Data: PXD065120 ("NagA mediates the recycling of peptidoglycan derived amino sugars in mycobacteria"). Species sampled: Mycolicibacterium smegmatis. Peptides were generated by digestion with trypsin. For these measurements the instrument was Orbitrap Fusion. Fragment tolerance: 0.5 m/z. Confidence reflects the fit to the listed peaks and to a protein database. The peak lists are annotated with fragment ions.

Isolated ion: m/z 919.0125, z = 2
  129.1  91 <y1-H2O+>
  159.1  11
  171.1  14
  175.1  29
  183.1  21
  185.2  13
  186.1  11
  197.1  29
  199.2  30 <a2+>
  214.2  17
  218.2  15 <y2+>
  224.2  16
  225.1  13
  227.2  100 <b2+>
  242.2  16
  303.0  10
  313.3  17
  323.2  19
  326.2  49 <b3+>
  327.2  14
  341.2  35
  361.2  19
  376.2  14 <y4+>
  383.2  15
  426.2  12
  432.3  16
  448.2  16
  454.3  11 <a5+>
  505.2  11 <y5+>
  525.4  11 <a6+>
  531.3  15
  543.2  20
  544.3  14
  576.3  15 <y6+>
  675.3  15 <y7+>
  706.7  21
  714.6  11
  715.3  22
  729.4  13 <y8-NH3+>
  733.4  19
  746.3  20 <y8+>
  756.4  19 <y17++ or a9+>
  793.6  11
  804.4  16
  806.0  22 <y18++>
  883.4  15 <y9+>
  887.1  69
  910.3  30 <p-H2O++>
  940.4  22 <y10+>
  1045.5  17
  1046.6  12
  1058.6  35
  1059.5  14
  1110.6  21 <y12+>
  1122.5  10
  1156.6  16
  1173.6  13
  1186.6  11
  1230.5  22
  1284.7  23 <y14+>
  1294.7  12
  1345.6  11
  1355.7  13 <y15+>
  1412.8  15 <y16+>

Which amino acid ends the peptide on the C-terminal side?
Lysine, written K.

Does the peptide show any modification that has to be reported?
Nope.

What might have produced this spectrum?
LLVVGASSGIGHAVAESAAK
How sure: confident
Not ruled out: n/a

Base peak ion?
Peak m/z 227.2 -> b2+: the first 2 residues (LL), charge 1+.